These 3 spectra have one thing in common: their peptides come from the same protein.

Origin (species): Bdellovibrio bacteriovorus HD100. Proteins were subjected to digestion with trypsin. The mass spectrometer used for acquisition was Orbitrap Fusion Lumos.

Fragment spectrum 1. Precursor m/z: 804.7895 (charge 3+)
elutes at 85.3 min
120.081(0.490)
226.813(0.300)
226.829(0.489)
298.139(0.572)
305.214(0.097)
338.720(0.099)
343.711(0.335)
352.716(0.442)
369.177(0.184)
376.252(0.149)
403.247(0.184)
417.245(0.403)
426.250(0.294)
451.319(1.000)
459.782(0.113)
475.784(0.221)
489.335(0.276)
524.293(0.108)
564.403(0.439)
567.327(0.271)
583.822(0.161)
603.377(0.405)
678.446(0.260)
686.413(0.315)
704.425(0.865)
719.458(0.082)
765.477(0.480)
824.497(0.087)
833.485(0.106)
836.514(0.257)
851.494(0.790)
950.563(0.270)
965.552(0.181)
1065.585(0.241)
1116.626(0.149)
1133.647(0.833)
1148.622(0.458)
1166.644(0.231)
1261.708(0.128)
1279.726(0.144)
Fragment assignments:
- 451.319: y1
- 564.403: y2
- 678.446: y3
- 765.477: y4
- 836.514: y5
- 965.552: y6
- 1133.647: y8
- 567.327: y8^2
- 376.252: b1
- 489.335: b2
- 603.377: b3
- 704.425: b4
- 851.494: b5
- 950.563: b6
- 1065.585: b7
- 1166.644: b8
- 1279.726: b9
- 1116.626: y8-NH3
- 686.413: b4-H2O
- 833.485: b5-H2O
- 1148.622: b8-H2O
- 1261.708: b9-H2O
- 298.139: int. PAE
- 369.177: int. PAEA
- 120.081: imm(F)
- 305.214: tag ion
Candidate: (tmtpro)-AINTFVDTLPAEASNLK(tmtpro) (0.99)

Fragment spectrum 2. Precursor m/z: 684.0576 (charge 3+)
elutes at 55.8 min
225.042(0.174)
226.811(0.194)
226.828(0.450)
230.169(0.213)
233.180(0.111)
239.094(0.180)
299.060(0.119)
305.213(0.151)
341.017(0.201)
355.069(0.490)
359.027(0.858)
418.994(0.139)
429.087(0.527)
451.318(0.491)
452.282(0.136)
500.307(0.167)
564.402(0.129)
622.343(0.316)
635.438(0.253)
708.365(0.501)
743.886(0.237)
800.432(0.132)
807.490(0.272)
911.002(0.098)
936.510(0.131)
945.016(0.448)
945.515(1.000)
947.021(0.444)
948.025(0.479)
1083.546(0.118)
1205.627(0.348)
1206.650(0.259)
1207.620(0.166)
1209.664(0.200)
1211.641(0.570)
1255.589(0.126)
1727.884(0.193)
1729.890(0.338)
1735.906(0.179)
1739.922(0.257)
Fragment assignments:
- 451.318: y1
- 564.402: y2
- 635.438: y3
- 807.490: y5
- 452.282: b1
- 500.307: b3^2
- 622.343: b5^2
- 708.365: b7^2
- 743.886: b8^2
- 800.432: b9^2
- 305.213: tag ion
Candidate: (tmtpro)-FK(tmtpro)DEDGDAIK(tmtpro) (0.99)

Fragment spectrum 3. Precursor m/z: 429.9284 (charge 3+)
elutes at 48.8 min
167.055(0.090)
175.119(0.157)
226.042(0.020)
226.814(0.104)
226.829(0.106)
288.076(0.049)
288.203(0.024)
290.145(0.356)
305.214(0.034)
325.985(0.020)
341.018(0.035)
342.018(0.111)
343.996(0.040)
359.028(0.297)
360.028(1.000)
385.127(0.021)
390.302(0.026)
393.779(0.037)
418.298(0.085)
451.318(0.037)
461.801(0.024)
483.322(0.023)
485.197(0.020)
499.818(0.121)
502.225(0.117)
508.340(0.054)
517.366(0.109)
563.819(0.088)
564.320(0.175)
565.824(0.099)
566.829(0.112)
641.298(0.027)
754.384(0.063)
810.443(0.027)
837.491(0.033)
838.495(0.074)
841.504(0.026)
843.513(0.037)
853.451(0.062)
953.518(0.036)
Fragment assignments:
- 175.119: y1
- 290.145: y2
- 502.225: y4
- 418.298: b1
- 517.366: b2
- 393.779: b4^2
- 499.818: b6^2
- 485.197: y4-NH3
- 641.298: y5-NH3
- 754.384: y6-NH3
- 853.451: y7-NH3
- 390.302: a1
- 305.214: tag ion
Candidate: (tmtpro)-LVIRPDDR (0.99)

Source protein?
Uncharacterized protein (Bd3026, Q6MIW9).